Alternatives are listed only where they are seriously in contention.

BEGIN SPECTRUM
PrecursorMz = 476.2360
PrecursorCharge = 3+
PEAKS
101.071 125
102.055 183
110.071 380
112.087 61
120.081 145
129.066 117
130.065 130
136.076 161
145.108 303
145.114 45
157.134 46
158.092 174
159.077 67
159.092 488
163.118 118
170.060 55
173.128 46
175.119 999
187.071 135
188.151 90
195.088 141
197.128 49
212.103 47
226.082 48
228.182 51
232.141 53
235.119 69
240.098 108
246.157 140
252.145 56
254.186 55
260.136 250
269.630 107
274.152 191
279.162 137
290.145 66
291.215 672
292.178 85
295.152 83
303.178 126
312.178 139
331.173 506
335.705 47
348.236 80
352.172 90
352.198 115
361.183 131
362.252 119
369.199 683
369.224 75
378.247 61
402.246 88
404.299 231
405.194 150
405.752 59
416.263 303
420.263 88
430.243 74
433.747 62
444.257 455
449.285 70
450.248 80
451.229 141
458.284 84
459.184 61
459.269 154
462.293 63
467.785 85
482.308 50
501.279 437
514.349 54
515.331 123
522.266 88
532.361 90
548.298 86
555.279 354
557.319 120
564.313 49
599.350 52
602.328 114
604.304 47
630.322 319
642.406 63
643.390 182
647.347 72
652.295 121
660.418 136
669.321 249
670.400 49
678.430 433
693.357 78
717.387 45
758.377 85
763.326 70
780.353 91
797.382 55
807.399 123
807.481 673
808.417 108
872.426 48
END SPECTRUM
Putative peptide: [iTRAQ4plex]-DALGEQNWGHR (prob. 99%)
Modified residues: an iTRAQ 4-plex tag on the N-terminus; Elemental formula: C58[13C]3H91N20[15N]O19; Calculated mass: 1425.6871 Da; Error: -0.7 ppm; Bonds covered: 10 of 10; Observed mass: 1425.686 Da
Interpreted peaks: 175.119 y1, 312.178 y2, 369.199 y3, 555.279 y4, 669.321 y5, 797.382 y6, 260.136 b1, 331.173 b2, 444.257 b3, 501.279 b4, 630.322 b5, 758.377 b6, 872.426 b7, 158.092 y1-NH3, 295.152 y2-NH3, 352.172 y3-NH3, 269.630 y4-NH3(2+), 652.295 y5-NH3, 780.353 y6-NH3, 232.141 a1, 303.178 a2, 416.263 a3, 602.328 a5, 159.077 internal-GE-CO, 187.071 internal-GE, 195.088 internal-GH, 101.071 imm. Q, 102.055 imm. E, 110.071 imm. H, 112.087 imm. R-NH3, 159.092 imm. W, 145.108 tag ion

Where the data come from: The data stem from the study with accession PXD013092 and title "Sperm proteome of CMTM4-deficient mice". The analysed material came from Mus musculus. Sample conditions: material: sperm; itraq mix: Cmtm4 knockout and wild type. The digestion used trypsin. Instrument used: Q Exactive.